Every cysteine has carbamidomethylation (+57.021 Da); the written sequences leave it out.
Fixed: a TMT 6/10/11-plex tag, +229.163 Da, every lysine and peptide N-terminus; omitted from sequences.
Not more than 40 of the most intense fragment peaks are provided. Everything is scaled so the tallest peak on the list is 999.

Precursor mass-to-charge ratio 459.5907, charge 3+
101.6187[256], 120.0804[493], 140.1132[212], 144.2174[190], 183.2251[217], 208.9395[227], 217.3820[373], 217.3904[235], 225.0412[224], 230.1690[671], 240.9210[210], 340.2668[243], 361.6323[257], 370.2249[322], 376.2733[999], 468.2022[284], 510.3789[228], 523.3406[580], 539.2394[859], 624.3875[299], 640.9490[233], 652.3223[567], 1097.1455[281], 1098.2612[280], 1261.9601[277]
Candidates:
1) S[+79.9663]AALTTFK (confidence 0.99)
PTMs: phosphorylation on S1
Molecular formula: C54[13C]8H104N11[15N]2O19P
Precursor error: -1.1 ppm
Explained intensity: 56%
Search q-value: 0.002
Taxon: Danio rerio
Order taken from the database: S1-A2
Explained peaks:
mz,ion
120.0804,imm. F
230.1690,tag ion
370.2249,b2-H3PO4+
376.2733,y1+
468.2022,b2+
523.3406,y2+
539.2394,b3+
624.3875,y3+
652.3223,b4+

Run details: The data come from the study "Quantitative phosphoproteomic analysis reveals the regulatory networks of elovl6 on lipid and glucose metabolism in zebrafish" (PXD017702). The origin of the sample is Danio rerio. Sample conditions: material: liver; extract: IMAC phosphopeptide enrichment; tmt mix: wild type and elovl6 knockout livers. Digestion was done with trypsin. Acquired on Q Exactive Plus with HCD.